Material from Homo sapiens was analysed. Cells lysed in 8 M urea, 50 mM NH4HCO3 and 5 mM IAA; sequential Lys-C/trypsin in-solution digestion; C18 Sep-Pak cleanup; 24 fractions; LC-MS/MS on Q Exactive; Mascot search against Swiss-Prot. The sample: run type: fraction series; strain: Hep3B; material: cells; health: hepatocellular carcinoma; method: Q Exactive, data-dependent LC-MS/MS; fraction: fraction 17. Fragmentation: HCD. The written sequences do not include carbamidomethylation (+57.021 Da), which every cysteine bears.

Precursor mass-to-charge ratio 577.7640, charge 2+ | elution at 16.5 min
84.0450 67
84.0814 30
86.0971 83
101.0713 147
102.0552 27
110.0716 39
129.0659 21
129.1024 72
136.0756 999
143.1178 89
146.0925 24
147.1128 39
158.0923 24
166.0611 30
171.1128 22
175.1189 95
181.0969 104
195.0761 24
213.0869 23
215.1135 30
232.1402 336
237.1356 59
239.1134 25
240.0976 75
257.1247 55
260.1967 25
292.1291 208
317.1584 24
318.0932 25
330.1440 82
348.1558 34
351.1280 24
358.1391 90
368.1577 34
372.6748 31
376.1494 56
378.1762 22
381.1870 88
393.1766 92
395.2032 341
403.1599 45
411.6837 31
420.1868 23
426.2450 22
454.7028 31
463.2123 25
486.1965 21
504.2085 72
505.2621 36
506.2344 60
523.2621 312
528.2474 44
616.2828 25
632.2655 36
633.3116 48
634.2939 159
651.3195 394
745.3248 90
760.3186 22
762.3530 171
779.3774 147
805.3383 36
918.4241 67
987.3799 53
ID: [Gln->pyro-Glu]-QTYQQQYGR, almost certain
Modified residues: cyclisation to pyroglutamate on the N-terminus; Calculated mass: 1153.5152 Da; Protein: Annexin A4 (ANXA4, P09525); Position in protein: 126-134; Species: Homo sapiens; Stretches of unproven order: Q1-T2
Assigned peaks:
84.0450 67 a1
84.0814 30 none
86.0971 83 none
101.0713 147 immonium Q
102.0552 27 none
110.0716 39 none
129.0659 21 none
129.1024 72 none
136.0756 999 immonium Y
143.1178 89 none
146.0925 24 none
147.1128 39 none
158.0923 24 y1-NH3
166.0611 30 none
171.1128 22 none
175.1189 95 y1
181.0969 104 none
195.0761 24 b2-H2O
213.0869 23 b2
215.1135 30 y2-NH3
232.1402 336 y2
237.1356 59 none
239.1134 25 none
240.0976 75 none
257.1247 55 internal QQ
260.1967 25 none
292.1291 208 internal YQ
317.1584 24 none
318.0932 25 none
330.1440 82 none
348.1558 34 a3
351.1280 24 none
358.1391 90 b3-H2O
368.1577 34 none
372.6748 31 none
376.1494 56 b3
378.1762 22 y3-NH3
381.1870 88 none
393.1766 92 internal TYQ
395.2032 341 y3
403.1599 45 none
411.6837 31 none
420.1868 23 internal YQQ
426.2450 22 none
454.7028 31 none
463.2123 25 y7-NH3++
486.1965 21 b4-H2O
504.2085 72 b4
505.2621 36 none
506.2344 60 y4-NH3
523.2621 312 y4
528.2474 44 none
616.2828 25 none
632.2655 36 b5
633.3116 48 none
634.2939 159 y5-NH3
651.3195 394 y5
745.3248 90 none
760.3186 22 b6
762.3530 171 y6-NH3
779.3774 147 y6
805.3383 36 none
918.4241 67 none
987.3799 53 none